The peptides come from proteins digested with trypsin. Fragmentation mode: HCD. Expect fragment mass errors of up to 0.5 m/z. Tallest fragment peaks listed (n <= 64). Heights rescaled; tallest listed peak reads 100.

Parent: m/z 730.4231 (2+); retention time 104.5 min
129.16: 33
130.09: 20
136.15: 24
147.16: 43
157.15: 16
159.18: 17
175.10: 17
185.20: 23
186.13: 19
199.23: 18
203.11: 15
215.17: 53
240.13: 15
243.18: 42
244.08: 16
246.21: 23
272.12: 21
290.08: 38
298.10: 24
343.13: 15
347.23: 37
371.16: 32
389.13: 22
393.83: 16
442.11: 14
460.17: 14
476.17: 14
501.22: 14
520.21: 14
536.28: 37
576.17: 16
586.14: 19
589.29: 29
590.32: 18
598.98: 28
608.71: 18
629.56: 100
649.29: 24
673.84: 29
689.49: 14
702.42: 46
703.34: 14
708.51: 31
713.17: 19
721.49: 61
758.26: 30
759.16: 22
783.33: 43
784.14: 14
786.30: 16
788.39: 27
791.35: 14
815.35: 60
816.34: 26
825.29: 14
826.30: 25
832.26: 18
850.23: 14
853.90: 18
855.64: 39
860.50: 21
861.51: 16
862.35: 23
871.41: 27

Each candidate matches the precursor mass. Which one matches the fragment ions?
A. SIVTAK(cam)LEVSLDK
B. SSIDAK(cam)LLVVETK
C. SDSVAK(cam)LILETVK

It is C, SDSVAK(cam)LILETVK. Number of matched b and y ions: 1 for A, 3 for B and 17 for C.

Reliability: 0.90
Ion assignments: 147.16 [y1], 175.10 [a2], 203.11 [b2], 246.21 [y2], 272.12 [b3-18], 290.08 [b3], 347.23 [y3], 371.16 [b4-18], 389.13 [b4], 442.11 [b5-18], 460.17 [b5], 476.17 [y4], 536.28 [y9^2], 589.29 [y5], 629.56 [y11^2], 702.42 [y6], 703.34 [y6 13C], 721.49 [precursor-18^2], 758.26 [b7], 815.35 [y7], 816.34 [y7 13C], 871.41 [b8]